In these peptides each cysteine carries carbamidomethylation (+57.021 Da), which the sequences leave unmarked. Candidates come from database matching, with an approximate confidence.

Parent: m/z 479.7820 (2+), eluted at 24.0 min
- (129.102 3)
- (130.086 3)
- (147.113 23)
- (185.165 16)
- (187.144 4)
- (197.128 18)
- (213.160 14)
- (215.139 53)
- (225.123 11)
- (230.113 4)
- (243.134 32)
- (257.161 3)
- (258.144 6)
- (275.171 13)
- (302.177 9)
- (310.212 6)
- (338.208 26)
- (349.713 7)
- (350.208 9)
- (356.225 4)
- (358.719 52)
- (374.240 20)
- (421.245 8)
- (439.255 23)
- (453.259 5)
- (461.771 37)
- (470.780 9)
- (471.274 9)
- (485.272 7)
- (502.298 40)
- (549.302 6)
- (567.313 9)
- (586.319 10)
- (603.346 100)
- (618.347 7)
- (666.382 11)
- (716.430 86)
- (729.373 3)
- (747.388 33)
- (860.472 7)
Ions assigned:
y(1): 147.113
y(2): 275.171
y(3): 374.240
y(4): 502.298
y(5): 603.346
y(5)^2+: 302.177
y(6): 716.430
y(6)^2+: 358.719
b(2): 243.134
y(1)-H2O: 129.102
y(1)-NH3: 130.086
y(2)-H2O: 257.161
y(2)-NH3: 258.144
y(4)-NH3: 485.272
y(5)-NH3: 586.319
y(6)-H2O^2+: 349.713
y(6)-NH3^2+: 350.208
b(2)-H2O: 225.123
b(3)-H2O: 338.208
b(4)-H2O: 439.255
b(5)-H2O: 567.313
b(6)-H2O: 666.382
a(2): 215.139
precursor-H2O^2+: 470.780
precursor-NH3^2+: 471.274
internal TQ: 230.113
Best candidate: EILTQVQK
Conf.: firm, 99%
Other possibilities: none
Modifications: none
Formula: C42H75N11O14
Calculated mass: 957.5495 Da
Precursor error: -0.1 ppm
Matched intensity: 77%
Cleavages seen: 6 of 7
Stretches of unproven order: E1-I2

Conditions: Experimental condition: run type: standard. Fragmentation technique: HCD. The peptides are synthetic standards.